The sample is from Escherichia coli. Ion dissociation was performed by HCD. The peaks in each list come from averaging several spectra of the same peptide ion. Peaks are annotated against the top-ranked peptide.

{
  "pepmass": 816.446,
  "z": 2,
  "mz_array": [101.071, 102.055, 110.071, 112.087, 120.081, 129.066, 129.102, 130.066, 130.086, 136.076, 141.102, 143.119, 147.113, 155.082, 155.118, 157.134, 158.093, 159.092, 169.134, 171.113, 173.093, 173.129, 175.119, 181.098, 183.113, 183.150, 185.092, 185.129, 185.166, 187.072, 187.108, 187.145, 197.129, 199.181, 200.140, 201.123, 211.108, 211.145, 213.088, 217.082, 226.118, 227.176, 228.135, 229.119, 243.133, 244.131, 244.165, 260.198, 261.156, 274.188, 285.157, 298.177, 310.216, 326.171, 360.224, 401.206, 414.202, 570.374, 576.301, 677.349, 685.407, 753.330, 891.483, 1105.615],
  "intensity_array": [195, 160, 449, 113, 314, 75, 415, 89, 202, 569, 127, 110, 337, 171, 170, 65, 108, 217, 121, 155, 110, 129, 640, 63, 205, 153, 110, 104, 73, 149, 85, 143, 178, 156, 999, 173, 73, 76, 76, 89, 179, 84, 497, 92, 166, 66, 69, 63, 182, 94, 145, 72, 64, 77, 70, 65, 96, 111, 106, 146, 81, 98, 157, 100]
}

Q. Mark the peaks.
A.
  147.113 y1
  261.156 y2
  360.224 y3
  576.301 y5
  677.349 y6
  891.483 y8
  1105.615 y10
  228.135 b2
  285.157 b3
  414.202 b4
  129.102 y1-H2O
  130.086 y1-NH3
  244.131 y2-NH3
  211.108 b2-NH3
  200.140 a2
  401.206 internal GELT
  102.055 E immonium

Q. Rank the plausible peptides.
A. NIGELTLTLTSEVNK
Confidence: near certain, 99%

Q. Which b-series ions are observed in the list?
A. b2, b3 and b4.